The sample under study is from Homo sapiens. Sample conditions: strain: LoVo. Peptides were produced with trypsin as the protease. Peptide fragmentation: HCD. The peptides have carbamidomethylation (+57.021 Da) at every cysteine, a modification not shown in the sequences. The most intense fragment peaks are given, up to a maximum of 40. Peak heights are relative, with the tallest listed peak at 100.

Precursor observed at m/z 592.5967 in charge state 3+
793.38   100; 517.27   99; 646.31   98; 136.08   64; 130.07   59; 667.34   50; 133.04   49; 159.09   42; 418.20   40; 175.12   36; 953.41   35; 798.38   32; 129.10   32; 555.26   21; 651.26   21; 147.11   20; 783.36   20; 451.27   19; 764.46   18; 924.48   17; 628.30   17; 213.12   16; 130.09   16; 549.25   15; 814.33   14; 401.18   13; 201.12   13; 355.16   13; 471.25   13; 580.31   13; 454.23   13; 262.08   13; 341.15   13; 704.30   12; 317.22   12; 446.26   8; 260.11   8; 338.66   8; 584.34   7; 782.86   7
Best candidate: EKDYWTCFEVNER (very strong)
Modifications: only the fixed ones | Chemical formula: C78H110N20O26S | Theoretical neutral mass: 1774.7621 Da | Matched intensity: 57% | Protein match: Arf-GAP with Rho-GAP domain, ANK repeat and PH domain-containing protein 1 (ARAP1, Q96P48) | Precursor neutral mass: 1774.768 Da | Order not fixed by the main ion series: E1-T6, N11-E12
Labelled peaks: 133.04 = immonium C(cam); 136.08 = immonium Y; 159.09 = immonium W; 175.12 = y1; 260.11 = b4-NH3^2; 262.08 = int(TC); 355.16 = b3-H2O; 401.18 = y3-NH3; 418.20 = y3; 517.27 = y4; 628.30 = y5-H2O; 646.31 = y5; 704.30 = b5-H2O; 793.38 = y6; 953.41 = y7
Likely co-fragmented peptide: KDDYEYCMSEYLR (3+), giving 451.27 = y3; 580.31 = y4; 651.26 = b5; 667.34 = y5; 798.38 = y6; 814.33 = b6